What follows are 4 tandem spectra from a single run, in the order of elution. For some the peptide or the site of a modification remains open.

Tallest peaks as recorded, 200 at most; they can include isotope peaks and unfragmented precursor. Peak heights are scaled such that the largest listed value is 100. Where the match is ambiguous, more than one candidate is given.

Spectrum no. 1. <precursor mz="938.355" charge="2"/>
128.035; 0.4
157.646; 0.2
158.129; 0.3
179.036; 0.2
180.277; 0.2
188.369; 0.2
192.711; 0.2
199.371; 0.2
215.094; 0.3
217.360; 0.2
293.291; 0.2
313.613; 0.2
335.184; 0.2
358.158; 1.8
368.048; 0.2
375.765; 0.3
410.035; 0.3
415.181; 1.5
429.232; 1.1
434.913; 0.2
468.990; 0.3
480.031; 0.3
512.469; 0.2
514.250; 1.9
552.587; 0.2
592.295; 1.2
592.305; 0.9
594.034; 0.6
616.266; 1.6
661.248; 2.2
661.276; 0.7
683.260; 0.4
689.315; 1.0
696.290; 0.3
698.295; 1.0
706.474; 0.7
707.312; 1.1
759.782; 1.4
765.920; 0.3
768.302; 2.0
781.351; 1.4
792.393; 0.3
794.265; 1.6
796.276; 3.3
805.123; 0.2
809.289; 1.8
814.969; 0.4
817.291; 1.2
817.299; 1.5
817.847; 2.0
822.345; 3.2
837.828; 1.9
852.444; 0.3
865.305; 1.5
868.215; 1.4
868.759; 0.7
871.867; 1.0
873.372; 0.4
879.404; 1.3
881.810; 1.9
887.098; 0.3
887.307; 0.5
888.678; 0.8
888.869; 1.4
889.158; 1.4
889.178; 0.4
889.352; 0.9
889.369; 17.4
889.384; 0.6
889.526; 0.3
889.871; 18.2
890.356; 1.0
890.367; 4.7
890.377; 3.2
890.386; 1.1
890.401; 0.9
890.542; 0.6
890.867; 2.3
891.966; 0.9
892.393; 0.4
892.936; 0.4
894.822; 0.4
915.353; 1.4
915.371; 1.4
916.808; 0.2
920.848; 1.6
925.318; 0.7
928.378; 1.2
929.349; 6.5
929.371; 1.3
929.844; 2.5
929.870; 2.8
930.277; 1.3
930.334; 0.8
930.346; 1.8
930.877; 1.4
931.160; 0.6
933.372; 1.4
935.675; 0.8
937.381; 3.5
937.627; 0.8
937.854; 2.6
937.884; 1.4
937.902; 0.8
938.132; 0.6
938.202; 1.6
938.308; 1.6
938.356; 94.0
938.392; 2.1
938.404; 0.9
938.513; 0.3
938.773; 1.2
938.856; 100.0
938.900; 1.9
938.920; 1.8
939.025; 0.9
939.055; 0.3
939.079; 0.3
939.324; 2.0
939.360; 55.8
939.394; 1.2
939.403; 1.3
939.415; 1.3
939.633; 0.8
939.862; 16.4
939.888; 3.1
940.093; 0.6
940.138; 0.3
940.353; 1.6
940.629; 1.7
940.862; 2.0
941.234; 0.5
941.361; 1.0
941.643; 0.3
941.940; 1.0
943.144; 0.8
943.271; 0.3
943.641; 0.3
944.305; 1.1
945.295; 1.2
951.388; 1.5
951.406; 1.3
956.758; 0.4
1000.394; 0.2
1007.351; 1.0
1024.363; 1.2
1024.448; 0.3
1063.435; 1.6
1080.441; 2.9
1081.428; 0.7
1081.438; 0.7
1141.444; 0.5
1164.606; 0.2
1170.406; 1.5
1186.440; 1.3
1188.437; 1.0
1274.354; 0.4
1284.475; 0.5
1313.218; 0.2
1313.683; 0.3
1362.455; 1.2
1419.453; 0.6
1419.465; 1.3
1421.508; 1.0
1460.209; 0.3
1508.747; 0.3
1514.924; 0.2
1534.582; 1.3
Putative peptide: [Gln->pyro-Glu]-QDPGDNWEEGGGGGGGM[Oxidation]EK
Certainty: low, 60%
Annotated peaks: 822.345: y10, 951.388: y11, 1080.441: y12, 796.276: b7, 925.318: b8, 933.372: y11-H2O, 1534.582: y16-H2O, 768.302: y16-NH3^2, 929.349: precursor-H2O^2, 938.356: precursor^2, 929.844: precursor-H2O^2 isotope, 1081.438: y12 isotope

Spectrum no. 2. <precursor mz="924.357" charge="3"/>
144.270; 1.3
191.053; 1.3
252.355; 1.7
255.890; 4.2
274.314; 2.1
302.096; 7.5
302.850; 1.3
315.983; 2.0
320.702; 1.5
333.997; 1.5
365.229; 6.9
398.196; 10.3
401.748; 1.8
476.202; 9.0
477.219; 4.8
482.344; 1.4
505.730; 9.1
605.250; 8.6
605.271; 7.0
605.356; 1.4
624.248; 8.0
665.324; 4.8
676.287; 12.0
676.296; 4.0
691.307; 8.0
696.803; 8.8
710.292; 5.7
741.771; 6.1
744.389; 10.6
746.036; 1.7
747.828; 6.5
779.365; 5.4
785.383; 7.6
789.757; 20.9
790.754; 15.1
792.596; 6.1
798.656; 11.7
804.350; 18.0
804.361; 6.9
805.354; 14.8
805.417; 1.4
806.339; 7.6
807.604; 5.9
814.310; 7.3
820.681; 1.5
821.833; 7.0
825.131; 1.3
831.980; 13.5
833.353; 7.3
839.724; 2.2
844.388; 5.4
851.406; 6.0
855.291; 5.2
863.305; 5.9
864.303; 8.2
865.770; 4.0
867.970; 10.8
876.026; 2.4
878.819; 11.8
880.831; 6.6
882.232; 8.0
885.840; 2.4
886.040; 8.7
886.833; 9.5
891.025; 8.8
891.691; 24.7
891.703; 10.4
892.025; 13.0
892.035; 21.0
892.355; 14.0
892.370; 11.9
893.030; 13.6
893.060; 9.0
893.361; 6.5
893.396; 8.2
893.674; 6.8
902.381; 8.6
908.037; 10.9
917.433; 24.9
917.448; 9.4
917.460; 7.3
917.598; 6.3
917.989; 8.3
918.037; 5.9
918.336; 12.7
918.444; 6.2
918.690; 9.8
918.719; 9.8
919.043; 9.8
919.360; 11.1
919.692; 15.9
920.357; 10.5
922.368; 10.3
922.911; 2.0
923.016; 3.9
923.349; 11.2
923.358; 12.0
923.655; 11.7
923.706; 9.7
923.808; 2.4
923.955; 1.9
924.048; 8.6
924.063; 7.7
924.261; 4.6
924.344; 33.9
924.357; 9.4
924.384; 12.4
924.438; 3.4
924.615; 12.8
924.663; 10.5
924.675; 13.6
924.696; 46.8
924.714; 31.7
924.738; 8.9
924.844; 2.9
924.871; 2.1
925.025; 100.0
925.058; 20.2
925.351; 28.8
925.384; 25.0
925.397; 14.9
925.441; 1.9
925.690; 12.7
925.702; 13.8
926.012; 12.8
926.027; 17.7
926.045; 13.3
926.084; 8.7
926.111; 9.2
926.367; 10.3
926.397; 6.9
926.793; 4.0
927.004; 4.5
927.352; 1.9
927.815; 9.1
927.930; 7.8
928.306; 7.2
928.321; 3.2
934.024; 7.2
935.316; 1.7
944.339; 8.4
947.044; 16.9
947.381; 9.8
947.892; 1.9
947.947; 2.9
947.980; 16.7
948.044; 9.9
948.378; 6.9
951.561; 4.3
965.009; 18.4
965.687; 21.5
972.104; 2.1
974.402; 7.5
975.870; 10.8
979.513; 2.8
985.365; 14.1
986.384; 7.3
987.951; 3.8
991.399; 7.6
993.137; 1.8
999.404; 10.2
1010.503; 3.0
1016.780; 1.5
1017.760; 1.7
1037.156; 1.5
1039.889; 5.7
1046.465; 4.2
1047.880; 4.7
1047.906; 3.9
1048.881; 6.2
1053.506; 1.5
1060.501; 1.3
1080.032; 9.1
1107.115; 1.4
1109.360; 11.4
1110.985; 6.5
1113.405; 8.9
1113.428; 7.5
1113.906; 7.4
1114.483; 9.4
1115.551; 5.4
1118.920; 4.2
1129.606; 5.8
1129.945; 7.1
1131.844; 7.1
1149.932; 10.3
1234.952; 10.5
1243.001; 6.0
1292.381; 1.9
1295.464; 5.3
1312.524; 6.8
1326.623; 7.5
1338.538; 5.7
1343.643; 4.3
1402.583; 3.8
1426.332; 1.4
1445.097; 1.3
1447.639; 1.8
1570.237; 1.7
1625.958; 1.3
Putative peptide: GAAS[Phospho]QARGS[Phospho]DSEDGEFEIQAEDDAR
Certainty: low, 50%
Alternatives: GAAS[Phospho]QARGSDS[Phospho]EDGEFEIQAEDDAR [very low, 25%]; GAASQARGS[Phospho]DS[Phospho]EDGEFEIQAEDDAR [very low, 15%]
Too few site-determining ions to place the modification firmly.
Protein's organism: Homo sapiens
Annotated peaks for the leading candidate: 476.202: y4, 605.250: y5, 676.287: y6, 804.350: y7, 917.433: y8, 1046.465: y9, 747.828: y13^2, 789.757: b15^2, 863.305: b16^2, 927.815: b17^2, 928.306: b9-H2O, 814.310: b16-H3PO4^2, 878.819: b17-H3PO4^2, 999.404: b19-H3PO4^2, 1039.889: b19-NH3^2, 891.691: precursor-H3PO4^3, 918.336: precursor-H2O^3, 918.690: precursor-NH3^3, 924.357: precursor^3, 302.096: internal-EDG, 805.354: y7 isotope, 892.025: precursor-H3PO4^3 isotope, 892.355: precursor-H3PO4^3 2nd isotope, 928.321: b17^2 isotope

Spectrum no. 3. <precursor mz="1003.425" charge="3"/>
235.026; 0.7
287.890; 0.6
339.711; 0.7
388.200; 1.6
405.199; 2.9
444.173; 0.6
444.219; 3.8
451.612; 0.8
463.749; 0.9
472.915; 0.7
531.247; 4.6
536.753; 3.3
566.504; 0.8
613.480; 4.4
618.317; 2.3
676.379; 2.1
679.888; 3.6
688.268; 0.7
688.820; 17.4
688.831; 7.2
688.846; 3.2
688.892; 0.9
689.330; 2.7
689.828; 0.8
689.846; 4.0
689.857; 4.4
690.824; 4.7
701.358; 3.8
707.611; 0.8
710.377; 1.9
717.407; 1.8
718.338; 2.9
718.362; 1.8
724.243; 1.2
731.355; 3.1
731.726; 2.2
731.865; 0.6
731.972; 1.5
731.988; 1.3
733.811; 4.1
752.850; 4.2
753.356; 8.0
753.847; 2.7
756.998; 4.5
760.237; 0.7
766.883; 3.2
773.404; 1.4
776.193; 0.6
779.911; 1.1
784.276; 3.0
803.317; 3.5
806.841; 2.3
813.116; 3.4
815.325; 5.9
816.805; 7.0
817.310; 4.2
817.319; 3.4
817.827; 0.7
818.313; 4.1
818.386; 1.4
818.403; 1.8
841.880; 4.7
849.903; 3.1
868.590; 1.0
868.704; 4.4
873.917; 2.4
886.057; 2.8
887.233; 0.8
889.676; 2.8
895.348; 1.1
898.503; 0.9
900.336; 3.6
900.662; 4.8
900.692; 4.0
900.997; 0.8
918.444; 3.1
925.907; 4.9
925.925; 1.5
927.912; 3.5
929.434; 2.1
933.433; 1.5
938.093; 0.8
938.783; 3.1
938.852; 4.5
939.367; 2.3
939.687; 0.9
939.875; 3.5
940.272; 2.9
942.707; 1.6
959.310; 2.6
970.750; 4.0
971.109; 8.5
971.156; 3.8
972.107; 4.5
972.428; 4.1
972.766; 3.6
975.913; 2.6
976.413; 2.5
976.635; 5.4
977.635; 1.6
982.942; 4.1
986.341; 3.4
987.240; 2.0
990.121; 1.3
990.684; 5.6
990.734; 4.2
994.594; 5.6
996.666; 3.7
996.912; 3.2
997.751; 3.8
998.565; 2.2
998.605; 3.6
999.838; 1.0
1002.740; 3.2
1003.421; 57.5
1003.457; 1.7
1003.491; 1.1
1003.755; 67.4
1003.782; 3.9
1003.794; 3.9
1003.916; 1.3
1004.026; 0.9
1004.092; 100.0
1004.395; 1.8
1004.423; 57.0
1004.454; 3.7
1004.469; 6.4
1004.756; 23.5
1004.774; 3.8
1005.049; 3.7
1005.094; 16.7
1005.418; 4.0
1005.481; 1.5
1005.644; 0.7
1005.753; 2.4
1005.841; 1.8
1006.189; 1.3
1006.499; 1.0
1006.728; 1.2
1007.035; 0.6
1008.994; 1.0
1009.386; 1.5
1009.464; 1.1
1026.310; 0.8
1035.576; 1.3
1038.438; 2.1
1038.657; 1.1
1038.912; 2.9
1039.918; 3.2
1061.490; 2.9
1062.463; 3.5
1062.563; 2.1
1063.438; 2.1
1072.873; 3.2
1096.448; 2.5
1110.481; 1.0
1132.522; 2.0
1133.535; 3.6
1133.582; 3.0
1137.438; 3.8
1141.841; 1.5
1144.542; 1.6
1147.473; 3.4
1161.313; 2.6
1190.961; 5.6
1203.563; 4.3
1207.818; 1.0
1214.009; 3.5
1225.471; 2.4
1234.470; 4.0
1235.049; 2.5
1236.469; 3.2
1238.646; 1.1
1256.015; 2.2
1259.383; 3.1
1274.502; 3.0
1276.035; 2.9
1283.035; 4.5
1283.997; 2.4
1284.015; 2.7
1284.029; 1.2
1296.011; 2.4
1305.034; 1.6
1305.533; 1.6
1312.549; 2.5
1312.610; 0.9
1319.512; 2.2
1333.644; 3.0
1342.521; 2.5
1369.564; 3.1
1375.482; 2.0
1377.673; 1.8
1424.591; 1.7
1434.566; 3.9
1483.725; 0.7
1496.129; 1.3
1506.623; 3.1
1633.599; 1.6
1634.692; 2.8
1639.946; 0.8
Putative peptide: S[Phospho]EPVKEESS[Phospho]ELEQPFAQDTSSVGPDR
Certainty: very low, 30%
Alternatives: S[Phospho]EPVKEES[Phospho]SELEQPFAQDTSSVGPDR [very low, 25%]; SEPVKEES[Phospho]S[Phospho]ELEQPFAQDTSSVGPDR [very low, 5%]
Too few site-determining ions to place the modification firmly.
Annotated peaks for the leading candidate: 444.219: y4, 818.403: y8, 933.433: y9, 1061.490: y10, 531.247: y10^2, 1132.522: y11, 688.820: y13^2, 752.850: y14^2, 873.917: y16^2, 1375.482: b11, 688.268: b11^2, 816.805: b13^2, 938.852: b15^2, 1283.035: b22^2, 929.434: y17-H2O^2, 1137.438: b19-H2O^2, 1274.502: b22-NH3^2, 970.750: precursor-H3PO4^3, 997.751: precursor-NH3^3, 1003.421: precursor^3, 817.310: b13^2 isotope, 1003.755: precursor^3 isotope

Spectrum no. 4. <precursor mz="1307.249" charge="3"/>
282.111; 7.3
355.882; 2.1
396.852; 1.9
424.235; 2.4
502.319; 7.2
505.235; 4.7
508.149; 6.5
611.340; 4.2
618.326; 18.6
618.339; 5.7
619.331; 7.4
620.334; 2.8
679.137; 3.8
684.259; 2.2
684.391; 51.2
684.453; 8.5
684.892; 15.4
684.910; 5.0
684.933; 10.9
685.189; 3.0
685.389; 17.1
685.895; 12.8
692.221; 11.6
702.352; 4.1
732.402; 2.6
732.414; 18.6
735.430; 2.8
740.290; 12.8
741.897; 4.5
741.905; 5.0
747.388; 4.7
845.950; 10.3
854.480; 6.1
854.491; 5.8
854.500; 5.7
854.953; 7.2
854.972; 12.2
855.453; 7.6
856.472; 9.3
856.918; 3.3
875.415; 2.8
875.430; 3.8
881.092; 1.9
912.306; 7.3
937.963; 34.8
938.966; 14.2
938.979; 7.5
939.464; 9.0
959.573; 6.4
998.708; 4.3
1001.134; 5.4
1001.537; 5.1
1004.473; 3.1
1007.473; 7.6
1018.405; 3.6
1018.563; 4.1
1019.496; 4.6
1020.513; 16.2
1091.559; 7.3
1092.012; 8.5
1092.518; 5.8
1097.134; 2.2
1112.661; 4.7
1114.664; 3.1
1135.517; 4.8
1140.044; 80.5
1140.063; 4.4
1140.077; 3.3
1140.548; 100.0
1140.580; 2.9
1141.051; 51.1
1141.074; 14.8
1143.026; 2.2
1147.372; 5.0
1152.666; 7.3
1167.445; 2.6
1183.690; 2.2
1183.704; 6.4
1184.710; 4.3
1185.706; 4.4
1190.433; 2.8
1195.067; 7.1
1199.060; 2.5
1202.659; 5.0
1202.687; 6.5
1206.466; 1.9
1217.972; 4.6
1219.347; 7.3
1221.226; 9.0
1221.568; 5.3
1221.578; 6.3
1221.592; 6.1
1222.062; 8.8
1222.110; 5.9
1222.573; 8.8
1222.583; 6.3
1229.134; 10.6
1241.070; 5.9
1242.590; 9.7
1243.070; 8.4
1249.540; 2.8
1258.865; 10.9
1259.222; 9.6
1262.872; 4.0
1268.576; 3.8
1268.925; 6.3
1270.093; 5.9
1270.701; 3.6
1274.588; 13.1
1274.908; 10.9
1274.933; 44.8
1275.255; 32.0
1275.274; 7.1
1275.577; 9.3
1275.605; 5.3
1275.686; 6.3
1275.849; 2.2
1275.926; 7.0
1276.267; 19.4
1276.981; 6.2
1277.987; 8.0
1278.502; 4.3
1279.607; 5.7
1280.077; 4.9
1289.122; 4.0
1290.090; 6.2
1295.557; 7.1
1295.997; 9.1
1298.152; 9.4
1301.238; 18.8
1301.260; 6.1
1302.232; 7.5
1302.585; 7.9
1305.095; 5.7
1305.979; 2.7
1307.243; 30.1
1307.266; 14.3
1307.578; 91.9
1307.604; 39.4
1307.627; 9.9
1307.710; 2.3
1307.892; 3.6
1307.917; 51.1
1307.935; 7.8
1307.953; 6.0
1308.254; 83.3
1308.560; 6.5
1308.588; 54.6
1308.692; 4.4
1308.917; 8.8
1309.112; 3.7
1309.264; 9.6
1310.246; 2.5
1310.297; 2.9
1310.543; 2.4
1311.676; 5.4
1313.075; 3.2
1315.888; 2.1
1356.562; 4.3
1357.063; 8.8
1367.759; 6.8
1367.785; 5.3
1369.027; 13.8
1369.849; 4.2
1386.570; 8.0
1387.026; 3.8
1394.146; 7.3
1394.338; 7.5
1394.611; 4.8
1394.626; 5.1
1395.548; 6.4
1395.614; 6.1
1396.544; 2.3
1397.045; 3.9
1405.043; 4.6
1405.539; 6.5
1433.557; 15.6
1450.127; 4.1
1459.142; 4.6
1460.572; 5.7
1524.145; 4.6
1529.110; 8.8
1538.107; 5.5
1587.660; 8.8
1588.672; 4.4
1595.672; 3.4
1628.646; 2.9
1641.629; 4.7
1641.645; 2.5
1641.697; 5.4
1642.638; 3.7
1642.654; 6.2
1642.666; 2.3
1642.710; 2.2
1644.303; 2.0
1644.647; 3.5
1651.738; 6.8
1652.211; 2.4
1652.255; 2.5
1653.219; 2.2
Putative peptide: TFQQIQEEEDDDYPGSY[Phospho]SPQDPSAGPLLTEELIK
Certainty: low, 50%
Alternatives: TFQQIQEEEDDDYPGSYS[Phospho]PQDPSAGPLLTEELIK [very low, 35%]
Too few site-determining ions to place the modification firmly.
Protein's organism: Homo sapiens
Annotated peaks for the leading candidate: 502.319: y4, 732.414: y6, 1112.661: y10, 1183.704: y11, 1270.701: y12, 1367.785: y13, 684.391: y13^2, 741.905: y14^2, 1019.496: y18^2, 1140.044: y21^2, 1221.578: y22^2, 1587.660: y28^2, 1651.738: y29^2, 505.235: b4, 618.326: b5, 875.430: b7, 1004.473: b8, 1641.629: b13, 845.950: y16-NH3^2, 1270.093: y23-H2O^2, 1450.127: y26-NH3^2, 1460.572: b12-H2O, 1274.588: precursor-H3PO4^3, 1301.238: precursor-H2O^3, 1307.243: precursor^3, 619.331: b5 isotope, 620.334: b5 2nd isotope, 684.892: y13^2 isotope, 1140.548: y21^2 isotope, 1141.051: y21^2 2nd isotope, 1184.710: y11 isotope, 1185.706: y11 2nd isotope, 1274.933: precursor-H3PO4^3 isotope, 1275.274: precursor-H3PO4^3 2nd isotope, 1275.605: precursor-H3PO4^3 3rd isotope, 1307.578: precursor^3 isotope, 1642.638: b13 isotope

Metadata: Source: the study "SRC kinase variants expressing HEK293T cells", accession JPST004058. The sample was taken from Homo sapiens. Experimental condition: strain: HEK293T; material: cell lysate; extract: TiO2 phosphopeptide enrichment; genotype: GFP only (control). Cleaved with trypsin.